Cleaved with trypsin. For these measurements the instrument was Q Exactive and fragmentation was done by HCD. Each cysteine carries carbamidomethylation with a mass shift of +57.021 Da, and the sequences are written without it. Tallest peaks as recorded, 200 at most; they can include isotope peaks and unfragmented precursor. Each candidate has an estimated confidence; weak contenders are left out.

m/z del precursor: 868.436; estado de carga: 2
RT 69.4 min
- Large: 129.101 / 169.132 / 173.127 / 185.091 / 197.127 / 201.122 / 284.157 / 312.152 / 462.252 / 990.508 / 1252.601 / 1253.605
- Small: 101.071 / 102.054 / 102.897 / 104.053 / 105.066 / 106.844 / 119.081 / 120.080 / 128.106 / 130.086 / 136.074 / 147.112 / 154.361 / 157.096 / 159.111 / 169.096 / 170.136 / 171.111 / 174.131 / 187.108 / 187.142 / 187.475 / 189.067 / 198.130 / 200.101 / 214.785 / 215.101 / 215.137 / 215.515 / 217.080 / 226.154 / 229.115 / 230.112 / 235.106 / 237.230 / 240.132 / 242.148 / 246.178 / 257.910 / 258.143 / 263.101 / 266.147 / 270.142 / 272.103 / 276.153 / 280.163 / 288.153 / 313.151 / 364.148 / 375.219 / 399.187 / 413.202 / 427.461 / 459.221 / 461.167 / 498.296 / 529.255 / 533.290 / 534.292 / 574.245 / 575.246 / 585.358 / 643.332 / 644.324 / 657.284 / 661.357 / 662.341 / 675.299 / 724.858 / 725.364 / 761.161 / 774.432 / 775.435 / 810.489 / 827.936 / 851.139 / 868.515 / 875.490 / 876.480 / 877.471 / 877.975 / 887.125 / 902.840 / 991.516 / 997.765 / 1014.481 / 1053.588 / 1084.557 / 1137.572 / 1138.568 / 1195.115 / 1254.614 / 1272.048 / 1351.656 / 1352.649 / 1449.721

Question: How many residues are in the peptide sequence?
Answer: Peptide length = 16 residues.

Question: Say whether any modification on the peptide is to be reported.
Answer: Nope.

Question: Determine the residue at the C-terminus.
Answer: Residue: lysine (K).

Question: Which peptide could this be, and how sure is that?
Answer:
  SISPVDFDTIQASVEK (firm, 99%)

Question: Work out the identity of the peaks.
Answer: Q immonium = 101.071, E immonium = 102.054, F immonium = 120.080, y(1)-H2O = 129.101, y(1)-NH3 = 130.086, y(1) = 147.112, int SP-CO = 157.096, int SV-CO = 159.111, int SV-H2O = 169.096, int PV-CO = 169.132, int PV-CO isotope = 170.136, a(2) = 173.127, a(2) isotope = 174.131, int SP = 185.091, int SV = 187.108, int TI-CO = 187.142, int PV = 197.127, int PV isotope = 198.130, int QA = 200.101, b(2) = 201.122, int VD = 215.101, int TI = 215.137, int DT = 217.080, int VE = 229.115, int DF-CO = 235.106, int IQ = 242.148, y(2)-H2O = 258.143, int DF = 263.101, int SPV-H2O = 266.147, b(3)-H2O = 270.142, y(2) = 276.153, int SPV = 284.157, b(3) = 288.153, int PVD = 312.152, int FDT = 364.148, y(3) = 375.219, int SPVD = 399.187, int PVDF = 459.221, y(4) = 462.252, y(5) = 533.290, y(5) isotope = 534.292, int PVDFD = 574.245, int PVDFD isotope = 575.246, y(6)-H2O = 643.332, y(6)-NH3 = 644.324, y(6) = 661.357, int PVDFDT = 675.299, y(13)^2+ = 724.858, y(13)^2+ isotope = 725.364, y(7) = 774.432, y(7) isotope = 775.435, y(8) = 875.490, y(9) = 990.508, y(9) isotope = 991.516, y(10) = 1137.572, y(10) isotope = 1138.568, y(11) = 1252.601, y(11) isotope = 1253.605, y(11) 2nd isotope = 1254.614, y(12) = 1351.656, y(12) isotope = 1352.649

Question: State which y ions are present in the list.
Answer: y1, y2, y3, y4, y5, y6, y7, y8, y9, y10, y11, y12 and y13.